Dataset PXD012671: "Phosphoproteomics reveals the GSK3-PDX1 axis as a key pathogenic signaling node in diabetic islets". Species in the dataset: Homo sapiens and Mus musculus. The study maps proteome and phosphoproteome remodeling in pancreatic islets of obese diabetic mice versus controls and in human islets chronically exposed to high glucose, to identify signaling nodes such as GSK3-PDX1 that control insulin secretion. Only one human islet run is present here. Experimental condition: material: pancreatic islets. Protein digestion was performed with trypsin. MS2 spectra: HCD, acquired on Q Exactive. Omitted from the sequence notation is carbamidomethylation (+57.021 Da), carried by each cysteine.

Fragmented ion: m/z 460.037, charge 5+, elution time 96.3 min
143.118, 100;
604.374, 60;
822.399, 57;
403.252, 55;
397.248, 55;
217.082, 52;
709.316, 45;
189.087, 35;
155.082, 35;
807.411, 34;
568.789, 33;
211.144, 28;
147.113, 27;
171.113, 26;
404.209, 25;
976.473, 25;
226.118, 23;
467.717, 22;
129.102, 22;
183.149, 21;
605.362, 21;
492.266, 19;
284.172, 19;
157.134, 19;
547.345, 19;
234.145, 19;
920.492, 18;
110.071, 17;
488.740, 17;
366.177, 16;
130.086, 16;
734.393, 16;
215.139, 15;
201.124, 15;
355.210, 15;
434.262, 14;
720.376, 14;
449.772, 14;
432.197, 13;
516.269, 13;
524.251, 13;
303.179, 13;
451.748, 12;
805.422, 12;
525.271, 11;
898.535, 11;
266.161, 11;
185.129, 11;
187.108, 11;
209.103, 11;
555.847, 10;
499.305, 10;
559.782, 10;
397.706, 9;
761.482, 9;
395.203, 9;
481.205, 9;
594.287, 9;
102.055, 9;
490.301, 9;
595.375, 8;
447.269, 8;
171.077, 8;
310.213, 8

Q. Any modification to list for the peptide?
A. No.

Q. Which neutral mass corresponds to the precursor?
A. 2295.149 Da [(m/z − 1.00728) × 5].

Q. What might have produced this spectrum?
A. VEHLDDLPGALSELSDLHAHK (high)

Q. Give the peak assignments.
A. 102.06 [Imm-E] | 110.07 [Imm-H] | 129.10 [y1-H2O] | 130.09 [y1-NH3] | 147.11 [y1] | 201.12 [a2] | 226.12 [int(PGA)] | 266.16 [y2-H2O] | 284.17 [y2] | 303.18 [y5++] | 355.21 [y3] | 366.18 [b3] | 395.20 [y7-H2O++] | 404.21 [y7++] | 451.75 [y8-H2O++] | 481.21 [int(HLDD)] | 488.74 [b9++] | 492.27 [y4] | 516.27 [y9-H2O++] | 525.27 [y9++] | 559.78 [y10-H2O++] | 568.79 [y10++] | 594.29 [b5] | 709.32 [b6] | 720.38 [y6] | 807.41 [y7] | 822.40 [b7] | 920.49 [y8] | 976.47 [b9]

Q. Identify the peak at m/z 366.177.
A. m/z: 366.177 | Ion: b3 | Description: the first 3 residues (VEH), charge 1+